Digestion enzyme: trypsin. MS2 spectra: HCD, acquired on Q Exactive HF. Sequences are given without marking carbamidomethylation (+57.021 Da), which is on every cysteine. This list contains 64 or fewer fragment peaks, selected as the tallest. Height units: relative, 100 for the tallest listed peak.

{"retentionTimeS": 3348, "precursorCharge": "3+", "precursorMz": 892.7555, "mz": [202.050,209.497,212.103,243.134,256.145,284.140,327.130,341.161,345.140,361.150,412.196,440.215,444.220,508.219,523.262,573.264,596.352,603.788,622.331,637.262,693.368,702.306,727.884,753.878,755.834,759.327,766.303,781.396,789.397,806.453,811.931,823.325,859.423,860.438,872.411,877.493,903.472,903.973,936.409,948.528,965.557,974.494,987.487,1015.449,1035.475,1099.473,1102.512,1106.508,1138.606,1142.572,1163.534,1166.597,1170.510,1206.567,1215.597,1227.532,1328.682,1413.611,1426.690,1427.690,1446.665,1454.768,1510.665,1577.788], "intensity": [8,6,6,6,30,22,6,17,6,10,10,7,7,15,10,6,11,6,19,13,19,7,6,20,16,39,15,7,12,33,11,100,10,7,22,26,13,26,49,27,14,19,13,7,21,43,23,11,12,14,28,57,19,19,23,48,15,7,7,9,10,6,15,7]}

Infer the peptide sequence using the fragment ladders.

The neutral mass is 2675.245 Da for the 3+ precursor at m/z 892.7555.

y series, C-terminal residue first, counted from water plus a proton (19.018):
y 508.219: +489.201 = a gap (residues unknown)
y 637.262: +129.043 = E
y 766.303: +129.041 = E
y 823.325: +57.022 = G
y 936.409: +113.084 = L/I
y 1099.473: +163.064 = Y
y 1170.510: +71.037 = A
y 1227.532: +57.022 = G
y 1413.611: +186.079 = W
y 1510.665: +97.054 = P
From the final y ion to the full peptide (MH+): 1165.59 = a gap (residues unknown)

b series, N-terminal residue first, counted from a proton (1.007):
b 523.262: +522.255 = a gap (residues unknown)
b 622.331: +99.069 = V
b 693.368: +71.037 = A
b 806.453: +113.085 = L/I
b 877.493: +71.040 = A
b 948.528: +71.035 = A
b 1166.597: +218.069 = a gap that fits A + M(+15.99), or M + S (order open)
b 1577.788: +411.191 = a gap (residues unknown)

These steps get as far as [522.255 Da]VALAA[218.069 Da]PWGAYLGEE[489.201 Da], leaving the gaps open. Leu and Ile weigh the same, so both are written L.

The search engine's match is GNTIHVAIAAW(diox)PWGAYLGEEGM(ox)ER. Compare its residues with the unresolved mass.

GNTIH weighs 522.255, for the gap of 522.255.
W(diox) weighs 218.069, for the gap of 218.069.
GM(ox)ER weighs 489.201, for the gap of 489.201.
Whole peptide: calculated 2675.244 Da, measured 2675.245.

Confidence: 90%
Fragment annotation:
mz,ion
256.145,PW-CO internal
284.140,PW internal
341.161,PWG internal
361.150,AAW(diox) internal
412.196,PWGA internal
444.220,y4-CH4SO
508.219,y4
523.262,b5
573.264,y5-CH4SO
622.331,b6
637.262,y5
693.368,b7
702.306,y6-CH4SO
753.878,b14++
755.834,y13++
759.327,y7-CH4SO
766.303,y6
789.397,b15++
806.453,b8
823.325,y7
872.411,y8-CH4SO
877.493,b9
936.409,y8
948.528,b10
1035.475,y9-CH4SO
1099.473,y9
1106.508,y10-CH4SO
1138.606,a11
1163.534,y11-CH4SO
1166.597,b11
1170.510,y10
1227.532,y11
1413.611,y12
1446.665,y13-CH4SO
1510.665,y13
1577.788,b15